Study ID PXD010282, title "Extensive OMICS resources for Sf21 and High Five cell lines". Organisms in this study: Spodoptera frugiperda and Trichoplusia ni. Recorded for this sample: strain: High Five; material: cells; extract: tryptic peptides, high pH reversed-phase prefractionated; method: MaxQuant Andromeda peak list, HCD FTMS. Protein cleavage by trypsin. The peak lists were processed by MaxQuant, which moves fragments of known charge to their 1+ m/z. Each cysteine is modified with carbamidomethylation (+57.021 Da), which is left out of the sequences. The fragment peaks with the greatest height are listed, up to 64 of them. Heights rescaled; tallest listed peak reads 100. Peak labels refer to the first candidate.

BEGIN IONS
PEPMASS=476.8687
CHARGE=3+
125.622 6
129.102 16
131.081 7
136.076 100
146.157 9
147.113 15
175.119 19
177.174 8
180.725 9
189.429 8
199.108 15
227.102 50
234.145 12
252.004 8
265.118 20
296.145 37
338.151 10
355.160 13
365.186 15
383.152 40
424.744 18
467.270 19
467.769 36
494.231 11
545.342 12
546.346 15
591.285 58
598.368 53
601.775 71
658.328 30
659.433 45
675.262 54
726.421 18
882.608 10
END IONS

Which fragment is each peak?
147.113 y1 | 234.145 y2 | 365.186 y3 | 494.231 y4 | 591.285 y5 | 296.145 y5++ | 383.152 b3 | 675.262 b5 | 129.102 y1-H2O | 355.160 a3 | 199.108 internal PE-CO | 227.102 internal PE | 136.076 imm. Y

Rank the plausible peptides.
MNHYEYPEMSK
Confidence: near certain

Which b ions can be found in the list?
b3 and b5.

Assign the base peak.
m/z 136.076 = imm. Y; the immonium ion of tyrosine.

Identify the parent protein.
SFRICE_009150 (SFRICE_009150, A0A2H1WUW8, Spodoptera frugiperda), residues 353 to 363; it is shared, with other genes numbering 2.